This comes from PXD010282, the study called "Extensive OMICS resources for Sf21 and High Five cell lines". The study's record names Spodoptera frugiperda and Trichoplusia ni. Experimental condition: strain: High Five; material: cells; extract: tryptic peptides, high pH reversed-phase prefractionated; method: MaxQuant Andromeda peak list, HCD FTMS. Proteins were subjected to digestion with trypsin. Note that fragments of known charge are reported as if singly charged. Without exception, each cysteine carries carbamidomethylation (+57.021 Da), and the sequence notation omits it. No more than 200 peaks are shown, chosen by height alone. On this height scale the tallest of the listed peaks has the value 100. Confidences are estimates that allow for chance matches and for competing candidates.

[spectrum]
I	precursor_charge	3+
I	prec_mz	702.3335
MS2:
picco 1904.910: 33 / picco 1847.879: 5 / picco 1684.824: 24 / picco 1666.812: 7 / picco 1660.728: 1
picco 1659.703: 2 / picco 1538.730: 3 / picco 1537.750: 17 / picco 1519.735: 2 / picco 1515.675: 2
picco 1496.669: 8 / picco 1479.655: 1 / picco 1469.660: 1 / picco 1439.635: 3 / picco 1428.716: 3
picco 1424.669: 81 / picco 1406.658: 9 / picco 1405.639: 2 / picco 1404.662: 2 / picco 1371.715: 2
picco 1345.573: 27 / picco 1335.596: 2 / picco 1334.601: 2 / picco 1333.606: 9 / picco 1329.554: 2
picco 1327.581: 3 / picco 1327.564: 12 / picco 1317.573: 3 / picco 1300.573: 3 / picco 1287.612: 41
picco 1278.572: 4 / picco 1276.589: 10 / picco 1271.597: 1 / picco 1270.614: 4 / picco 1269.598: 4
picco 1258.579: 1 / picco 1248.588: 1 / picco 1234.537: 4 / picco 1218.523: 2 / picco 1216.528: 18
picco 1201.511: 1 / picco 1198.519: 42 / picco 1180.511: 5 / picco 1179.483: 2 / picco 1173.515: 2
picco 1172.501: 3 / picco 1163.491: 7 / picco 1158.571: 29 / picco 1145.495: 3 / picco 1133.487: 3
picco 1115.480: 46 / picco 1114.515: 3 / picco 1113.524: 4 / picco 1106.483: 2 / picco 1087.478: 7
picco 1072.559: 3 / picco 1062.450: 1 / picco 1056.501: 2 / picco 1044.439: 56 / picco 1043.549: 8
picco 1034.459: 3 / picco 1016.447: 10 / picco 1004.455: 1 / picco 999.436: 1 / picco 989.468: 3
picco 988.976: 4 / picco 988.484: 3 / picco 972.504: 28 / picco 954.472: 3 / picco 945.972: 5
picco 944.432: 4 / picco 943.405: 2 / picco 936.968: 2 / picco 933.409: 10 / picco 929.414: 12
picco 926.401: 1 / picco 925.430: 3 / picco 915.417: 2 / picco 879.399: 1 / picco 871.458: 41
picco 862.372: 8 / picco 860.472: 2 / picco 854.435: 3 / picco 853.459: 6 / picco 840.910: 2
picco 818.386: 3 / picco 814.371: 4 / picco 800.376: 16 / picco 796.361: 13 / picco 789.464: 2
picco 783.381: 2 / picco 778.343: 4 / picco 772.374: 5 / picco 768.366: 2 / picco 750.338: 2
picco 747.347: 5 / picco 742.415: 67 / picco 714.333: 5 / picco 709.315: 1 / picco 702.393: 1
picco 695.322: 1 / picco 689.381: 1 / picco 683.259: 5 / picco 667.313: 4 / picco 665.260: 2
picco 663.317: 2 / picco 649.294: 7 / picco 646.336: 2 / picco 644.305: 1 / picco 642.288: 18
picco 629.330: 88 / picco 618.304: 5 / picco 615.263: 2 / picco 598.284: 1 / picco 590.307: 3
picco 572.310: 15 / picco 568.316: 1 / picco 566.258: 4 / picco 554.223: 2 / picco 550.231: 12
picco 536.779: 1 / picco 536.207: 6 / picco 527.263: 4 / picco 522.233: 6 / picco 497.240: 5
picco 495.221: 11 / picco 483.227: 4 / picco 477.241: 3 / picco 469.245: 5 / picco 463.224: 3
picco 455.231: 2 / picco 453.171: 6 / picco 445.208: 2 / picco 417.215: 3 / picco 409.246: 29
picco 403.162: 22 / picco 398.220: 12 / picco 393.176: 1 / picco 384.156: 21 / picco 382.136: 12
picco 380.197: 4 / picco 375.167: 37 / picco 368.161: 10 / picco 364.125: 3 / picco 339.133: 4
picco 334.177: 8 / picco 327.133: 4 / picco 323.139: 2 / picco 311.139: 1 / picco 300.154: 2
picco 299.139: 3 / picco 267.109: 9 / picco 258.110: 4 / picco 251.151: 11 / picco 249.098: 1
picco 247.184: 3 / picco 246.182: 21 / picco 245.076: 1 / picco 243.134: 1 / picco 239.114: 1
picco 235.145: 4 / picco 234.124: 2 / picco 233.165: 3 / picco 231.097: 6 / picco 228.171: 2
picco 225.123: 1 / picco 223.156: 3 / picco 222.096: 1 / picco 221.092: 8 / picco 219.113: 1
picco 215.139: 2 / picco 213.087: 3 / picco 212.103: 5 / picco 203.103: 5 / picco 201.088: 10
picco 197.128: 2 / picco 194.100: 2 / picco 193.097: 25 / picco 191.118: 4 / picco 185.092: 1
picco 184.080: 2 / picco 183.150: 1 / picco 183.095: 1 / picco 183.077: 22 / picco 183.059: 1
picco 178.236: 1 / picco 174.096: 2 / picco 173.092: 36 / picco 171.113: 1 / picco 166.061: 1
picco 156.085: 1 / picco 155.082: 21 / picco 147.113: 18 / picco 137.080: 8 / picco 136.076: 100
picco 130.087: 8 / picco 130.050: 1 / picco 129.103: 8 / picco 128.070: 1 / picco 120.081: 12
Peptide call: EAGYFLHEDATELGYYVK (0.99)
Modifications: none
Monoisotopic mass: 2103.9789 Da
Matched intensity: 72%
Bonds covered: 17 of 17
Fragment matches:
m/z 120.081: imm. F
m/z 129.103: y_1-H2O
m/z 130.087: y_1-NH3
m/z 136.076: imm. Y
m/z 137.080: imm. Y isotope
m/z 147.113: y_1
m/z 171.113: internal-LG
m/z 173.092: a_2
m/z 174.096: a_2 isotope
m/z 183.077: b_2-H2O
m/z 184.080: b_2-H2O isotope
m/z 193.097: internal-GY-CO
m/z 194.100: internal-GY-CO isotope
m/z 201.088: b_2
m/z 203.103: internal-TE-CO
m/z 213.087: internal-TE-H2O
m/z 215.139: internal-EL-CO
m/z 221.092: internal-GY
m/z 222.096: internal-GY isotope
m/z 223.156: internal-LH-CO
m/z 225.123: internal-EL-H2O
m/z 228.171: y_2-H2O
m/z 231.097: internal-TE
m/z 239.114: internal-HE-CO
m/z 243.134: internal-EL
m/z 245.076: internal-ED
m/z 246.182: y_2
m/z 247.184: y_2 isotope
m/z 249.098: internal-HE-H2O
m/z 251.151: internal-LH
m/z 258.110: b_3
m/z 267.109: internal-HE
m/z 299.139: internal-YY-CO
m/z 300.154: internal-ELG
m/z 311.139: internal-YF
m/z 327.133: internal-YY
m/z 334.177: internal-LGY
m/z 364.125: internal-HED-H2O
m/z 368.161: internal-GYF
m/z 380.197: internal-LHE
m/z 382.136: internal-HED
m/z 384.156: internal-GYY
m/z 398.220: internal-FLH
m/z 403.162: b_4-H2O
m/z 409.246: y_3
m/z 453.171: internal-HEDA
m/z 483.227: internal-GYYV
m/z 495.221: internal-LHED
m/z 497.240: internal-LGYY
m/z 527.263: internal-FLHE
m/z 550.231: b_5-H2O
m/z 572.310: y_4
m/z 629.330: y_5
m/z 644.305: y_11++
m/z 663.317: b_6-H2O
m/z 742.415: y_6
m/z 800.376: b_7-H2O
m/z 818.386: b_7
m/z 854.435: y_7-NH3
m/z 871.458: y_7
m/z 929.414: b_8-H2O
m/z 972.504: y_8
m/z 988.484: y_17++
m/z 1034.459: a_9
m/z 1043.549: y_9
m/z 1044.439: b_9-H2O
m/z 1062.450: b_9
m/z 1115.480: b_10-H2O
m/z 1133.487: b_10
m/z 1158.571: y_10
m/z 1216.528: b_11-H2O
m/z 1234.537: b_11
m/z 1269.598: y_11-H2O
m/z 1287.612: y_11
m/z 1345.573: b_12-H2O
m/z 1406.658: y_12-H2O
m/z 1424.669: y_12
m/z 1515.675: b_14-H2O
m/z 1519.735: y_13-H2O
m/z 1537.750: y_13
m/z 1666.812: y_14-H2O
m/z 1684.824: y_14
m/z 1847.879: y_15
m/z 1904.910: y_16